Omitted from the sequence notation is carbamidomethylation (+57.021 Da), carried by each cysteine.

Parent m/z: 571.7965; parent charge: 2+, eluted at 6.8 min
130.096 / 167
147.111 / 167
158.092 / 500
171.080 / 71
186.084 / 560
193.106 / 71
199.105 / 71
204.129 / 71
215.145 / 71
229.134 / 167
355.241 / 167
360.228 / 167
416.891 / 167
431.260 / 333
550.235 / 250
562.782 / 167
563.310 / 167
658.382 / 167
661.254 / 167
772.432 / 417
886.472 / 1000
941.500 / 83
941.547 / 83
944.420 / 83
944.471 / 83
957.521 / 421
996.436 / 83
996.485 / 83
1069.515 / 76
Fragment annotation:
| m/z | ion |
|---|---|
| 147.111 | y1 |
| 158.092 | a2 |
| 186.084 | b2 |
| 360.228 | y3 |
| 431.260 | y4 |
| 658.382 | y6 |
| 772.432 | y7 |
| 886.472 | y8 |
| 957.521 | y9 |
| 996.485 | b10 |
Proposed peptide: NAANNNIANVK
Confidence: near certain, 99%
Modifications: none
Formula: C46H79N17O17
Theoretical neutral mass: 1141.5840 Da
Mass error: -4.8 ppm
Intensity explained: 63%
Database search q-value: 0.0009

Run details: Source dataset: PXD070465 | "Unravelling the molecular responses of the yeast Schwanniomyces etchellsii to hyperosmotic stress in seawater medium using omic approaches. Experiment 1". Proteins were cut into peptides with trypsin. Acquired on TripleTOF 6600+.